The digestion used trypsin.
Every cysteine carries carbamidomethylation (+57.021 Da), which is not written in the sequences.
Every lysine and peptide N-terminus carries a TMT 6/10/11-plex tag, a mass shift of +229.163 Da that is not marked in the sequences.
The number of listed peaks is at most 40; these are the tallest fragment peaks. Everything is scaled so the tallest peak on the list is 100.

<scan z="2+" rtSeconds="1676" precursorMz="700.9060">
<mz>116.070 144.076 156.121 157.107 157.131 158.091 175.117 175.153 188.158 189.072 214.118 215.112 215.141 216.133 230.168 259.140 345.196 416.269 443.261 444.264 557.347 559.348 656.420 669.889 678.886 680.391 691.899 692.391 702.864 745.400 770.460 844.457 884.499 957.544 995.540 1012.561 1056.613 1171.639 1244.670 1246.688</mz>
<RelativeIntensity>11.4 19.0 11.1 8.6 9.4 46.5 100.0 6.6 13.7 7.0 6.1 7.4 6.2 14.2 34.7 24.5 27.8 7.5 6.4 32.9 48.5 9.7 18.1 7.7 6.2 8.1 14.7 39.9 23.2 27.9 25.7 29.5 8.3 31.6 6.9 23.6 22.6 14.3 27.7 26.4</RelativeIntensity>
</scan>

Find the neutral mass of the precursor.
That works out to 1399.797 Da: (m/z − 1.00728) × 2.

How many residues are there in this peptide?
The peptide is 11 residues long.

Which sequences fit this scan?
DVLVNNAGITR (confidence 0.99)

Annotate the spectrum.
* 175.117 = y1
* 745.400 = y7
* 844.457 = y8
* 957.544 = y9
* 1056.613 = y10
* 345.196 = b1
* 444.264 = b2
* 557.347 = b3
* 656.420 = b4
* 770.460 = b5
* 884.499 = b6
* 1012.561 = b8
* 157.107 = y1-H2O
* 158.091 = y1-NH3
* 259.140 = y2-NH3
* 995.540 = b8-NH3
* 416.269 = a2
* 691.899 = p-H2O²⁺
* 692.391 = p-NH3²⁺
* 214.118 = internal VN
* 230.168 = tag ion

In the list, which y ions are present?
y1, y7, y8, y9 and y10.

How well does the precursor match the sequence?
Expected m/z 700.9066; deviation -0.8 ppm.

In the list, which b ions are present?
b1, b2, b3, b4, b5, b6 and b8.